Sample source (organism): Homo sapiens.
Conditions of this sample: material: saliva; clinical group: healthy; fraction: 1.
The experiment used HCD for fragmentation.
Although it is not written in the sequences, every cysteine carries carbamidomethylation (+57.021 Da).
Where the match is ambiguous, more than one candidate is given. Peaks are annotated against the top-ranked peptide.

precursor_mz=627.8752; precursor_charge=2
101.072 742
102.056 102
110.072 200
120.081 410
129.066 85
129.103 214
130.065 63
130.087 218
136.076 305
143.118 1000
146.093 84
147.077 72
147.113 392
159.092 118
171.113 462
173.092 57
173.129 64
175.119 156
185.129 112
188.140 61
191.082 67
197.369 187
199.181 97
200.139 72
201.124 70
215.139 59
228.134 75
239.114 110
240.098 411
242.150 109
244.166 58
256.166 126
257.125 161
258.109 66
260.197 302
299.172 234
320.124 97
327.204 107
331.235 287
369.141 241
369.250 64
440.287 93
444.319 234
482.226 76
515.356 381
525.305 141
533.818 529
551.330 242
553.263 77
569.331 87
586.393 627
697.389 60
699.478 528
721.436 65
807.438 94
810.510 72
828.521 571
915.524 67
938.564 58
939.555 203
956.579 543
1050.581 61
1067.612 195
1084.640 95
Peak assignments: 147.113 (y1); 260.197 (y2); 331.235 (y3); 444.319 (y4); 515.356 (y5); 586.393 (y6); 699.478 (y7); 828.521 (y8); 956.579 (y9); 1084.640 (y10); 171.113 (b2); 299.172 (b3); 129.103 (y1-H2O); 130.087 (y1-NH3); 810.510 (y8-H2O); 938.564 (y9-H2O); 939.555 (y9-NH3); 1067.612 (y10-NH3); 533.818 (y10-H2O++); 143.118 (a2); 185.129 (internal-LA); 240.098 (internal-QE-H2O); 242.150 (internal-LQ); 256.166 (internal-LAA); 257.125 (internal-QQ); 258.109 (internal-QE); 327.204 (internal-AALA); 369.250 (internal-LAAL); 101.072 (Q immonium); 102.056 (E immonium)
Plausible peptides:
1. GLQQELAALALK (0.99)
Formula: C56H99N15O17; Precursor mass error: +1.2 ppm; Matched intensity: 70%; Bond coverage: 10 of 11; Species: Homo sapiens; Neutral mass: 1253.736 Da